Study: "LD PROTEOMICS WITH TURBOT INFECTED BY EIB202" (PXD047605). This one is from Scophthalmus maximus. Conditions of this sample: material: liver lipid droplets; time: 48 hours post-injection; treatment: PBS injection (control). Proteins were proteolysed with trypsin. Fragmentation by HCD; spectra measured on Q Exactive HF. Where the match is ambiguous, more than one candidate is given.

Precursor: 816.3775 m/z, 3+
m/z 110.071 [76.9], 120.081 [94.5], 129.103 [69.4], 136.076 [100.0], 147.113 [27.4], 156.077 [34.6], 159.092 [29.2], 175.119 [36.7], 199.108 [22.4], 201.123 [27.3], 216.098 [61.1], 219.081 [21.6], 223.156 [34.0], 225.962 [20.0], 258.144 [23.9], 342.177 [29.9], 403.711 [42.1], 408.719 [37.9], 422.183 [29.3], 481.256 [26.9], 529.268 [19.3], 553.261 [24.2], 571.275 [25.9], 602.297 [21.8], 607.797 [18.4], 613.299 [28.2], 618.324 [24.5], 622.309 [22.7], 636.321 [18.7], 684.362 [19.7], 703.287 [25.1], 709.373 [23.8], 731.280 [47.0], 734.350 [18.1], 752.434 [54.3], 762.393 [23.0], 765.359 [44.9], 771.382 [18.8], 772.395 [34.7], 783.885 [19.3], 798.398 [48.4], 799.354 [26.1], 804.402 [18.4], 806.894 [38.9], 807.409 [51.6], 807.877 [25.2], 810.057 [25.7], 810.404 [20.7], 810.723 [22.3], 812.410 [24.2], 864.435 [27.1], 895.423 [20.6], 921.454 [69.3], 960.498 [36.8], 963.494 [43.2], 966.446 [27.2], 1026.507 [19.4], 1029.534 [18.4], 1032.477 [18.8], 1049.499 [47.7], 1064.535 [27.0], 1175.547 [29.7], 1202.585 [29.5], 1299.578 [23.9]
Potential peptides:
  (cam)-SPDTILQNDEEVQGVETISC(cam)R - 20%
  SPD(cam)TILQNDEEVQGVETISC(cam)R - 20%
  something else - 60%
The peaks do not settle the modification site.
Peaks accounted for, taking the likeliest candidate: {"y8": 921.45, "y9": 1049.50, "y6": 765.36, "y1": 175.12, "y3": 422.18, "y7": 864.44, "b5": 571.28, "b7": 812.41, "b5-H2O": 553.26, "b11": 1299.58, "p-NH3+++": 810.72, "b6": 684.36, "y9-NH3": 1032.48, "y5": 636.32}